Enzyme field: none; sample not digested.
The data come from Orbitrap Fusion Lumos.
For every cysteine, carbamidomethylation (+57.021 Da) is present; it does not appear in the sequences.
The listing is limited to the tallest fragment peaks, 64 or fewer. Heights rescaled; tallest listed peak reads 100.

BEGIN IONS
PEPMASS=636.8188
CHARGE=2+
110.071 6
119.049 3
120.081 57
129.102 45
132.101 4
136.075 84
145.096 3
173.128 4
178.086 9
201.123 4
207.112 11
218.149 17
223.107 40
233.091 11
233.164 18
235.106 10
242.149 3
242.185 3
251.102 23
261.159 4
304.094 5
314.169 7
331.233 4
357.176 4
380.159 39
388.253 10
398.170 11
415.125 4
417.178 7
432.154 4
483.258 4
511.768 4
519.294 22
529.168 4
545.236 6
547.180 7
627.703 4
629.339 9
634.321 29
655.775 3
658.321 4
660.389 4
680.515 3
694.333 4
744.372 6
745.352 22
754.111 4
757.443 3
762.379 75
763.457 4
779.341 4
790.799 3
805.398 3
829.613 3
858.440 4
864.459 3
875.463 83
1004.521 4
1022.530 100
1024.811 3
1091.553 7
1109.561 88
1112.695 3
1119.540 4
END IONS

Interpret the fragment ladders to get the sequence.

The neutral mass calculated from the precursor m/z 636.8188 and charge 2+ is 1271.623 Da.

With water plus a proton (19.018) as the starting point, the y ladder from the C-terminus reads:
y2 218.149: +199.131 = possibly A + K (order not shown)
y3 331.233: +113.084 = L/I
y4 388.253: +57.020 = G
y5 519.294: +131.041 = M
y6 634.321: +115.027 = D
y7 762.379: +128.058 = Q
y8 875.463: +113.084 = L/I
y9 1022.530: +147.067 = F
y10 1109.561: +87.031 = S
Remainder from the last y ion to MH+: 163.07 = Y

Here is the b series, read from the N-terminus and starting from a proton (1.007):
b2 251.102: +250.095 = possibly S + Y (order not shown)
b3 398.170: +147.068 = F

Reading, N- to C-terminus: YSFLQDMGL(199.131 Da) (unresolved stretches are given as masses). Mass does not tell L from I, so L stands for either.

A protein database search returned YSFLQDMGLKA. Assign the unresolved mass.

KA accounts for the 199.131 gap (calc. 199.132).
Whole peptide: calculated 1271.622 Da, measured 1271.623.

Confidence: 99%
Fragment matches: y2 = 218.149, y3 = 331.233, y4 = 388.253, y5 = 519.294, y6 = 634.321, y7 = 762.379, y8 = 875.463, y9 = 1022.530, y9++ = 511.768, y10 = 1109.561, b2 = 251.102, b3 = 398.170, y2-NH3 = 201.123, y7-H2O = 744.372, y7-NH3 = 745.352, y8-NH3 = 858.440, y9-H2O = 1004.521, y10-H2O = 1091.553, b2-H2O = 233.091, b3-H2O = 380.159, a2 = 223.107, int(SF-CO) = 207.112, int(FL-CO) = 233.164, int(SF) = 235.106, int(LQ) = 242.149, int(LK) = 242.185, int(FL) = 261.159, int(DMG) = 304.094, int(LQD) = 357.176, int(DMGL) = 417.178, int(QDMG) = 432.154, Imm-F = 120.081, Imm-Y = 136.075